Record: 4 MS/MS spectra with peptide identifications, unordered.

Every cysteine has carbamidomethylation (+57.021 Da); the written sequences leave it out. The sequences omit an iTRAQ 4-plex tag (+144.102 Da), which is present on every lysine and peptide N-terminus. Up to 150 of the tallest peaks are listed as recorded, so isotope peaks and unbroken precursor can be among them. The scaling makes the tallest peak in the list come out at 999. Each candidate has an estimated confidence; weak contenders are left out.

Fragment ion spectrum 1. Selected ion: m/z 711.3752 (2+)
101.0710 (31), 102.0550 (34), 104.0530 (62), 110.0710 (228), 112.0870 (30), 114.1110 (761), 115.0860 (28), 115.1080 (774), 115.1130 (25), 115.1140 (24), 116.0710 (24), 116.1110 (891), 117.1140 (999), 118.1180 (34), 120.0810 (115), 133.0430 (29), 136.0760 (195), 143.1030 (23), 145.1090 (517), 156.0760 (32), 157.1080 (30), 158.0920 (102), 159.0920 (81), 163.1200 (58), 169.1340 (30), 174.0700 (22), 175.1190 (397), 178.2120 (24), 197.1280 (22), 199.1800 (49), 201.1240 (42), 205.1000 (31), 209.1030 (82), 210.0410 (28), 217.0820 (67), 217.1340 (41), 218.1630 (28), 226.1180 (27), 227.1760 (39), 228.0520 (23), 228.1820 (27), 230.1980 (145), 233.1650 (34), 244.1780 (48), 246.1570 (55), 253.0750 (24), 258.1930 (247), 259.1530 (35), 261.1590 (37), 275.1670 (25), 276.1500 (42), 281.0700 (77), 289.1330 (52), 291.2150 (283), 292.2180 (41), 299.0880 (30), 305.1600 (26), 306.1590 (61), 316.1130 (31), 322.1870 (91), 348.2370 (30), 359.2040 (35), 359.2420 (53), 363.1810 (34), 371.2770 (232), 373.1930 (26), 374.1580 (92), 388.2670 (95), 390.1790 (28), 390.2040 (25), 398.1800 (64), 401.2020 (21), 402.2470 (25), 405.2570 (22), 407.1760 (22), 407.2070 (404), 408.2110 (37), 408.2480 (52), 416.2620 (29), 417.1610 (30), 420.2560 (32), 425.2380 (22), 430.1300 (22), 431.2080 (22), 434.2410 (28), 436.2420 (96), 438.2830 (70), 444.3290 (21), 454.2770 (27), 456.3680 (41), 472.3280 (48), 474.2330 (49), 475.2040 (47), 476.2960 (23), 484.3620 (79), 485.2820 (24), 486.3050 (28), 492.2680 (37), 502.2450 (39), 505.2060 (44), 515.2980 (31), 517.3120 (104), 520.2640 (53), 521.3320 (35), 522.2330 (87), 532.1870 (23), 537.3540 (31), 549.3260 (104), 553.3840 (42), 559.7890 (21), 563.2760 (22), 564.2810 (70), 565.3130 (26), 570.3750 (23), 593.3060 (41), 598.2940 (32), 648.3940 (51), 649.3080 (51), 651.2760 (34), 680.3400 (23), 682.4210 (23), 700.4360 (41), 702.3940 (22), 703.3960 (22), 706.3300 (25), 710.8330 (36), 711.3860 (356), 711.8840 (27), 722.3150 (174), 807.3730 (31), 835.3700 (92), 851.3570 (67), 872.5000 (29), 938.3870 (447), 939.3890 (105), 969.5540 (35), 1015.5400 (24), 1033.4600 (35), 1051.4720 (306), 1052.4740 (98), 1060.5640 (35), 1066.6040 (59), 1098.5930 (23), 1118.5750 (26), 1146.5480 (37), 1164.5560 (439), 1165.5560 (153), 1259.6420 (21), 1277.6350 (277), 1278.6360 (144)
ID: ILISEAEN[+0.9840]TMR
Estimated confidence: 99%
Competing matches: none in contention
Calculated mass: 1420.7354 Da; Protein match: Isoform 7 of Septin-4 (Septin4, P28661-7); Organism: Mus musculus
Labelled peaks:
* 102.0550 = immonium E
* 104.0530 = immonium M
* 112.0870 = immonium R-NH3
* 114.1110 = reporter ion
* 115.1080 = reporter ion
* 115.1130 = reporter ion
* 115.1140 = reporter ion
* 116.1110 = reporter ion
* 117.1140 = reporter ion
* 118.1180 = reporter ion M+1
* 145.1090 = intact tag
* 157.1080 = y1-H2O+
* 158.0920 = y1-NH3+
* 175.1190 = y1+
* 199.1800 = internal-LI-CO
* 201.1240 = internal-IS
* 217.0820 = internal-SE
* 227.1760 = internal-LI
* 230.1980 = a1+
* 258.1930 = b1+
* 289.1330 = y2-NH3+
* 306.1590 = y2+
* 316.1130 = internal-AEN[+0.9840]
* 371.2770 = b2+
* 390.1790 = y3-NH3+
* 401.2020 = internal-ISEA
* 407.2070 = y3+
* 408.2110 = y3+ M+1
* 417.1610 = internal-SEAE
* 456.3680 = a3+
* 484.3620 = b3+
* 505.2060 = y4-NH3+
* 522.2330 = y4+
* 553.3840 = b4-H2O+
* 651.2760 = y5+
* 682.4210 = b5-H2O+
* 700.4360 = b5+
* 722.3150 = y6+
* 851.3570 = y7+
* 938.3870 = y8+
* 939.3890 = y8+ M+1
* 1015.5400 = b8+
* 1033.4600 = y9-H2O+
* 1051.4720 = y9+
* 1052.4740 = y9+ M+1
* 1146.5480 = y10-H2O+
* 1164.5560 = y10+
* 1165.5560 = y10+ M+1

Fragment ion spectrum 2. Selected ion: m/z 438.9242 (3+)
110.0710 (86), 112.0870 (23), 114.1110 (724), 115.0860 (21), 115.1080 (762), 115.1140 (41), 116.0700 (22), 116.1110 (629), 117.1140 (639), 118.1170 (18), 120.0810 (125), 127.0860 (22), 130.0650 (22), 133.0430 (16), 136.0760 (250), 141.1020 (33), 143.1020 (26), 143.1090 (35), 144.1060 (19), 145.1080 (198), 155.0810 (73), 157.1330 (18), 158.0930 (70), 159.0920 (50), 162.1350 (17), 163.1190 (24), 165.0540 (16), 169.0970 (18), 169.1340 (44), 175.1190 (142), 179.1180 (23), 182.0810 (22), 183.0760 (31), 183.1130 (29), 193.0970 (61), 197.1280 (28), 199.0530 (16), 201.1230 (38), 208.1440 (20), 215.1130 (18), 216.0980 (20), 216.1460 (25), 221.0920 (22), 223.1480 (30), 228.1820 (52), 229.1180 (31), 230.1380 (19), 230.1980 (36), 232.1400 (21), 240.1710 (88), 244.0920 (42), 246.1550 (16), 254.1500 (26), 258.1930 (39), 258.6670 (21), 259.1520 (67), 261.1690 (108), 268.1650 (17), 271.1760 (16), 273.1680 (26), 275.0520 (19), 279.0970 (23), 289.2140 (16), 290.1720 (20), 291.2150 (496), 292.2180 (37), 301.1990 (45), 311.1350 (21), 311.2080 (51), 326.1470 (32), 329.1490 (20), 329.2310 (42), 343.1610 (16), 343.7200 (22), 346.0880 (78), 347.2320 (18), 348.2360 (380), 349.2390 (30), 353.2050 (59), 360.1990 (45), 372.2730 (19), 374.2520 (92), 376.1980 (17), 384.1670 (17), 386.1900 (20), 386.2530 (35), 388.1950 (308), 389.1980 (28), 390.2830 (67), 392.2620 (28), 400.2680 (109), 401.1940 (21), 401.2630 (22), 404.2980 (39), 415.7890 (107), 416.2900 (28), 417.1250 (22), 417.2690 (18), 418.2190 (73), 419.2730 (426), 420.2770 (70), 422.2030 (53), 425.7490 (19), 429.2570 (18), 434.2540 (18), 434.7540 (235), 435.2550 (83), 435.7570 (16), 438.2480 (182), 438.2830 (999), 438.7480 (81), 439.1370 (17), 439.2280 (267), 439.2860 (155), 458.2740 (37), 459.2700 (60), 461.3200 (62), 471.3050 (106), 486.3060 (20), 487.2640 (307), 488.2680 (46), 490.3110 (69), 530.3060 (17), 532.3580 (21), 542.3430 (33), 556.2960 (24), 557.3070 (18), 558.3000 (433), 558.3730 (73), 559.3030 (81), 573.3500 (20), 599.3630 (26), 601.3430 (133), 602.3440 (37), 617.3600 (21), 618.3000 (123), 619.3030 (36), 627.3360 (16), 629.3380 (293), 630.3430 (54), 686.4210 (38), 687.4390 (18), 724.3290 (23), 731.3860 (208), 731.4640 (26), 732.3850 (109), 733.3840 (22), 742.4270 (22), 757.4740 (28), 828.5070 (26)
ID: NEVAALT[-18.0106]AAGK
Estimated confidence: 90%
Competing matches: none in contention
Calculated mass: 1313.7547 Da; Protein match: ATP synthase F(1) complex subunit gamma, mitochondrial (Atp5f1c, Q91VR2); Organism: Mus musculus
Labelled peaks:
* 114.1110 = reporter ion
* 115.1080 = reporter ion
* 115.1140 = reporter ion
* 116.1110 = reporter ion
* 117.1140 = reporter ion
* 118.1170 = reporter ion M+1
* 127.0860 = internal-T[-18.0106]A-CO
* 145.1080 = intact tag
* 155.0810 = internal-T[-18.0106]A
* 169.1340 = internal-LT[-18.0106]-CO
* 179.1180 = internal-LT[-18.0106]-H2O
* 197.1280 = internal-LT[-18.0106]
* 201.1230 = internal-EV-CO
* 229.1180 = internal-EV
* 259.1520 = b1+
* 268.1650 = internal-ALT[-18.0106]
* 291.2150 = y1+
* 292.2180 = y1+ M+1
* 343.7200 = y6++
* 348.2360 = y2+
* 349.2390 = y2+ M+1
* 360.1990 = a2+
* 388.1950 = b2+
* 389.1980 = b2+ M+1
* 401.2630 = y3-H2O+
* 419.2730 = y3+
* 420.2770 = y3+ M+1
* 459.2700 = a3+
* 487.2640 = b3+
* 488.2680 = b3+ M+1
* 490.3110 = y4+
* 530.3060 = a4+
* 558.3000 = b4+
* 559.3030 = b4+ M+1
* 573.3500 = y5+
* 601.3430 = a5+
* 602.3440 = a5+ M+1
* 629.3380 = b5+
* 630.3430 = b5+ M+1
* 742.4270 = b6+
* 757.4740 = y7+
* 828.5070 = y8+

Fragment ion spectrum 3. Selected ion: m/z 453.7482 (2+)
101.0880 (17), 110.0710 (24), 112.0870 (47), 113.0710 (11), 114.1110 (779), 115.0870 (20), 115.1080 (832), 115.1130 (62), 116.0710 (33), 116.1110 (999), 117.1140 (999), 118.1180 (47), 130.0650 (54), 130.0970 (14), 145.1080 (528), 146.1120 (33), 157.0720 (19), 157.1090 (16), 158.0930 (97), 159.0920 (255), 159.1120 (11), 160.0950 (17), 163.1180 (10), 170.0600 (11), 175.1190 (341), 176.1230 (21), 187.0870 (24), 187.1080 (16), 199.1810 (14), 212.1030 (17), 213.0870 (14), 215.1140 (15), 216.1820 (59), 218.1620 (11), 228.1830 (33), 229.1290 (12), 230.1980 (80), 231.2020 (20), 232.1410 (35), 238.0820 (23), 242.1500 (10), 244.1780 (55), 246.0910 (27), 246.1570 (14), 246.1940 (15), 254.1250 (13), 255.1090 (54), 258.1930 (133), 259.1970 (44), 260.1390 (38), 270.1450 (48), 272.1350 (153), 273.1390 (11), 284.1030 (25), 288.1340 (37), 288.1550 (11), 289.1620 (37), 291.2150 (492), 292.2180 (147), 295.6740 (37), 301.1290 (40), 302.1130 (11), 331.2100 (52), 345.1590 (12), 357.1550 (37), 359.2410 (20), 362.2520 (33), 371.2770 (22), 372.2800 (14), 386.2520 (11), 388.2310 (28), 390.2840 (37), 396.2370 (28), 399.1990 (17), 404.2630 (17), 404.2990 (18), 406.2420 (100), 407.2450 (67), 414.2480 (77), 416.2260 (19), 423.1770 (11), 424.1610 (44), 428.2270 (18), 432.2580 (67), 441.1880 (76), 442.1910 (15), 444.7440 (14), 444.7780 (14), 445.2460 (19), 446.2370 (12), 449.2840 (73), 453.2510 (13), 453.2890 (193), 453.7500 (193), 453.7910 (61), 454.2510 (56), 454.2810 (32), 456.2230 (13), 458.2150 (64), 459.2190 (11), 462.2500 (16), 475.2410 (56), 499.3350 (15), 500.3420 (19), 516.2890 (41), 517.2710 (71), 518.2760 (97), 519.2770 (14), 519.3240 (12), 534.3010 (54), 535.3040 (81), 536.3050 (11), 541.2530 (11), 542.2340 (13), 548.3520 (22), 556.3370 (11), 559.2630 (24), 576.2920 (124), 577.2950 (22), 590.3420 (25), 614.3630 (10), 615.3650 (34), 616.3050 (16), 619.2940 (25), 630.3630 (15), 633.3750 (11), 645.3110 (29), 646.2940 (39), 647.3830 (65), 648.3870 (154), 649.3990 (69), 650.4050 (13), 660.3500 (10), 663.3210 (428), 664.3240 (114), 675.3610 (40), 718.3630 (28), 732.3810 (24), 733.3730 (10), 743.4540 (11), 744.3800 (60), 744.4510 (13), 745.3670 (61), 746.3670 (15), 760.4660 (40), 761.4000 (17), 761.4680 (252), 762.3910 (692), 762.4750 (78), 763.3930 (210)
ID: SVMNVGR
Estimated confidence: 85%
Competing matches: another sequence or form, probability 15%
Calculated mass: 905.4875 Da; Protein match: Ropporin-1 (Ropn1, Q9ESG2); Organism: Mus musculus
Labelled peaks:
* 112.0870 = immonium R-NH3
* 114.1110 = reporter ion
* 115.1080 = reporter ion
* 115.1130 = reporter ion
* 116.1110 = reporter ion
* 117.1140 = reporter ion
* 118.1180 = reporter ion M+1
* 145.1080 = intact tag
* 146.1120 = intact tag M+1
* 157.1090 = y1-H2O+
* 158.0930 = y1-NH3+
* 175.1190 = y1+
* 176.1230 = y1+ M+1
* 215.1140 = y2-NH3+
* 232.1410 = b1+
* 331.2100 = b2+
* 428.2270 = y4-NH3+
* 444.7440 = prec-H2O++
* 453.7500 = prec++
* 454.2510 = prec++ M+1
* 462.2500 = b3+
* 559.2630 = b4-NH3+
* 576.2920 = b4+
* 577.2950 = b4+ M+1
* 675.3610 = b5+
* 732.3810 = b6+

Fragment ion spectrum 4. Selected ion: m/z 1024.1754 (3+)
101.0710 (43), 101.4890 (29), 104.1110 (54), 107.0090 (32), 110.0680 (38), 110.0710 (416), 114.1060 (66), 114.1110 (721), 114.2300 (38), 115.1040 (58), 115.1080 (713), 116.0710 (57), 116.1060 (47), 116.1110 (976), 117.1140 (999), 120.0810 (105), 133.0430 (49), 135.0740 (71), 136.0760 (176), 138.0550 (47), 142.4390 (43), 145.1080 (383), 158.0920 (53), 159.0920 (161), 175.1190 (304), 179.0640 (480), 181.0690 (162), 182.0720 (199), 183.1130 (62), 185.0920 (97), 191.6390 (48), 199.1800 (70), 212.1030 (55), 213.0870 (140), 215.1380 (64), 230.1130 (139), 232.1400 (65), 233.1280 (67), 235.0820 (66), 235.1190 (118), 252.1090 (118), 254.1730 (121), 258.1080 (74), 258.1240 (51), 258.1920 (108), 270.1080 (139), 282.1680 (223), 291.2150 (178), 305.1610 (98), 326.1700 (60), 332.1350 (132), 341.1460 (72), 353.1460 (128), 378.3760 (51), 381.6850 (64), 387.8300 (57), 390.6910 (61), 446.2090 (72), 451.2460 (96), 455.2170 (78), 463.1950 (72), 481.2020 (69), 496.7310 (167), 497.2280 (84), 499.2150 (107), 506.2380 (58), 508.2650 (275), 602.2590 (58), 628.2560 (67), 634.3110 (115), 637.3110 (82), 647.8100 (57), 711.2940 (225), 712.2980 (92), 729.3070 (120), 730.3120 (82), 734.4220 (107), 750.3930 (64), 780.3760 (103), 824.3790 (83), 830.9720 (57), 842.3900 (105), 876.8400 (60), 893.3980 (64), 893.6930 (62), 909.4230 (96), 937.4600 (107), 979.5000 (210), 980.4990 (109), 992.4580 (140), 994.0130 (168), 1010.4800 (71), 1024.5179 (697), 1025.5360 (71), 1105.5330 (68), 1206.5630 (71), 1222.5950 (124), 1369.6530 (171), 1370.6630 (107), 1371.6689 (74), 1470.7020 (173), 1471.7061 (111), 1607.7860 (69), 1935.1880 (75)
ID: HPN[+0.9840]GTQETILLNHTFNETQIEWFR
Estimated confidence: 95%
Competing matches: none in contention
Calculated mass: 3069.5066 Da; Protein match: Aconitate hydratase, mitochondrial (Aco2, Q99KI0); Organism: Mus musculus
Labelled peaks:
* 101.0710 = immonium Q
* 110.0710 = immonium H
* 114.1060 = reporter ion
* 114.1110 = reporter ion
* 115.1040 = reporter ion
* 115.1080 = reporter ion
* 116.1060 = reporter ion
* 116.1110 = reporter ion
* 117.1140 = reporter ion
* 120.0810 = immonium F
* 145.1080 = intact tag
* 158.0920 = y1-NH3+
* 159.0920 = immonium W
* 175.1190 = y1+
* 254.1730 = a1+
* 270.1080 = internal-PN[+0.9840]G
* 282.1680 = b1+
* 305.1610 = y2-NH3+
* 381.6850 = b6-H2O++
* 390.6910 = b6++
* 446.2090 = b7-H2O++
* 455.2170 = b7++
* 463.1950 = internal-EWF
* 496.7310 = b8-H2O++
* 497.2280 = b8-H2O++ M+1
* 499.2150 = internal-PN[+0.9840]GTQ
* 508.2650 = y3+
* 628.2560 = internal-PN[+0.9840]GTQE
* 634.3110 = b5-H2O+
* 637.3110 = y4+
* 750.3930 = y5+
* 780.3760 = b6+
* 909.4230 = b7+
* 979.5000 = y7+
* 980.4990 = y7+ M+1
* 992.4580 = b8-H2O+
* 1105.5330 = b9-H2O+
* 1222.5950 = y9+
* 1369.6530 = y10+
* 1370.6630 = y10+ M+1
* 1371.6689 = y10+ M+2
* 1470.7020 = y11+
* 1471.7061 = y11+ M+1

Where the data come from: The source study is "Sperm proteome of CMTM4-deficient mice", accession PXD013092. The biological source of the sample is Mus musculus. Recorded for this sample: material: sperm; itraq mix: Cmtm4 knockout and wild type. Proteolysis was carried out with trypsin. The experiment used Q Exactive as its mass spectrometer.